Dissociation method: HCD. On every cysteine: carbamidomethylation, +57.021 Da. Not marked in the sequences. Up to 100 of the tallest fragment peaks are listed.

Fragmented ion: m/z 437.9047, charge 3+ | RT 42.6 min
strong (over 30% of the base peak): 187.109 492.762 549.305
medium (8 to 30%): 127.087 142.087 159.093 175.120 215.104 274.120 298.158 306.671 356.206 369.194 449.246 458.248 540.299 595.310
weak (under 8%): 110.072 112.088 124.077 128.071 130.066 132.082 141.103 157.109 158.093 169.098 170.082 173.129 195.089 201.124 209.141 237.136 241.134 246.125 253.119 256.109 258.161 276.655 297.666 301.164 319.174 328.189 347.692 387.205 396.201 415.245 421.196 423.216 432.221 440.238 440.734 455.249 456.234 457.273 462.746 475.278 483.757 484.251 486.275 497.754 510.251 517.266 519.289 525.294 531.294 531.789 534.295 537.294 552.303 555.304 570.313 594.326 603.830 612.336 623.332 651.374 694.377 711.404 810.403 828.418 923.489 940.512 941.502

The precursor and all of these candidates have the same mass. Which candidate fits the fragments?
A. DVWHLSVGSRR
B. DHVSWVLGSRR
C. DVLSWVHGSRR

C, which is DVLSWVHGSRR.

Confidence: confident, 99%
Annotated peaks:
  110.072 immonium H
  112.088 immonium R-NH3
  157.109 y1-H2O
  158.093 y1-NH3
  159.093 immonium W
  173.129 int. LS-CO
  175.120 y1
  187.109 a2
  195.089 int. HG
  201.124 int. LS
  209.141 int. VH-CO
  215.104 b2
  237.136 int. VH
  246.125 int. SW-CO
  256.109 int. SW-H2O
  274.120 int. SW
  297.666 y5-H2O²⁺
  298.158 y5-NH3²⁺
  301.164 int. GSR
  306.671 y5²⁺
  328.189 b3
  347.692 y6-NH3²⁺
  356.206 y6²⁺
  369.194 int. LSW-H2O
  387.205 int. LSW
  423.216 int. WVH
  440.238 y7-H2O²⁺
  440.734 y7-NH3²⁺
  449.246 y7²⁺
  458.248 y4-NH3
  475.278 y4
  483.757 y8-H2O²⁺
  484.251 y8-NH3²⁺
  486.275 int. VLSW
  492.762 y8²⁺
  510.251 int. SWVH
  540.299 y9-H2O²⁺
  549.305 y9²⁺
  594.326 y5-H2O
  595.310 y5-NH3
  612.336 y5
  694.377 y6-NH3
  711.404 y6